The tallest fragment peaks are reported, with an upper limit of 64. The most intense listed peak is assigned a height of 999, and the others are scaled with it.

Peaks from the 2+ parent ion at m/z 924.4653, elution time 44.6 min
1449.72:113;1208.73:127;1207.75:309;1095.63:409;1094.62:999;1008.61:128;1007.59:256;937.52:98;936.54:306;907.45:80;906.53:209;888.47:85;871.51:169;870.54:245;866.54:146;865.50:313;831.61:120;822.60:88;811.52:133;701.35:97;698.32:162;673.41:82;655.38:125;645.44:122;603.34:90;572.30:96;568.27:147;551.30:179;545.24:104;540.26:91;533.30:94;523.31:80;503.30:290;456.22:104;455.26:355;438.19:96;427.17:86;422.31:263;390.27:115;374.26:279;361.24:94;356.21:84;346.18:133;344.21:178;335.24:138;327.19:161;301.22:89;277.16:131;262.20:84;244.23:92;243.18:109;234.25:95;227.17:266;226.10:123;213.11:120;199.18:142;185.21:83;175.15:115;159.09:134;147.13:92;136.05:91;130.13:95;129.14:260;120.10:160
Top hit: SVPDNQISAAGYNGLVSR (0.99)
Mods: none
Chemical formula: C78H126N24O28
Theoretical neutral mass: 1846.9173 Da
Backbone bonds with an ion: 11 of 17
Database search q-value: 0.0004
Stretches of unproven order: S1-V2, P3-D4, N5-Q6, G11-Y12, N13-L15
Ions assigned:
imm Y 136.05
a2 159.09
y1 175.15
y2 262.20
y3-NH3 344.21
y3 361.24
y6 645.44
y16++ 831.61
y8 865.50
y8 M+1 866.54
y9 936.54
y9 M+1 937.52
y10 1007.59
y10 M+1 1008.61
y11 1094.62
y11 M+1 1095.63
y12 1207.75
y12 M+1 1208.73
y14 1449.72

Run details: The sample analysed here came from Exaiptasia diaphana. Conditions of this sample: material: host tissue fraction (symbionts removed). Digest: trypsin. Spectra from Orbitrap Fusion Lumos, fragmentation method HCD. Fragments were measured at unit resolution, so match them within 0.5 m/z.